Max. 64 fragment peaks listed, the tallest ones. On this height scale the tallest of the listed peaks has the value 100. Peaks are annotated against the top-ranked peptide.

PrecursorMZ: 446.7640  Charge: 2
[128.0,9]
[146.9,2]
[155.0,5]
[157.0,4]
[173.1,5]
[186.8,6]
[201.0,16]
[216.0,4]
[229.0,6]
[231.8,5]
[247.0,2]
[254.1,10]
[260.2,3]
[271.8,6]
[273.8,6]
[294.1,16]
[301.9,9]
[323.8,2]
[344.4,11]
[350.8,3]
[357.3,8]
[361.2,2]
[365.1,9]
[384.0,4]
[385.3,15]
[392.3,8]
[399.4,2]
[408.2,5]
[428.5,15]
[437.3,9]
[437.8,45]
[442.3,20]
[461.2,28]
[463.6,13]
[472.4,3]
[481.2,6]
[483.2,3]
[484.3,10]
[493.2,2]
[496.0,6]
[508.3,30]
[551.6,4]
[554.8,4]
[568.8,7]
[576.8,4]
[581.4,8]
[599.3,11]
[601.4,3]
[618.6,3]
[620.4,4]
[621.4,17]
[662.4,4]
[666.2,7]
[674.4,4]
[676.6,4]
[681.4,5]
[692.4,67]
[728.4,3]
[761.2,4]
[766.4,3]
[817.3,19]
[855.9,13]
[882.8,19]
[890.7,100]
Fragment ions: a_2 (173.1), b_2 (201.0), b_3-H2O (254.1), y_2 (294.1), b_4 (385.3), y_3-NH3 (392.3), p-H2O^2 (437.8), b_5 (484.3), y_4 (508.3), b_6-H2O (581.4), b_6 (599.3), y_5 (621.4), y_6-H2O (674.4), y_6 (692.4), b_7-H2O (728.4)
Suggested sequence: LSALVDFK - confident
Modified residues: none
Chemical formula: C42H69N9O12
Explained intensity: 38%
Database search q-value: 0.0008
Precursor neutral mass: 891.513 Da

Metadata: The sample was sourced from Desulfonema magnum str. Montpellier. The study asks how the sulfate-reducing Desulfobacteraceae family achieves its broad substrate range, using proteogenomics of six representative species grown on many substrates. This dataset holds shotgun proteomes of Desulfonema magnum cells grown with different single organic substrates (aliphatic acids and aromatic compounds), one run per substrate here. The sample: material: cells; medium: butyrate; extract: whole-cell lysate, in-solution tryptic digest (shotgun). Proteolysis was carried out with trypsin. Instrument = Bruker Daltonics amaZon series. The fragment scans are low resolution (about ±0.5 m/z).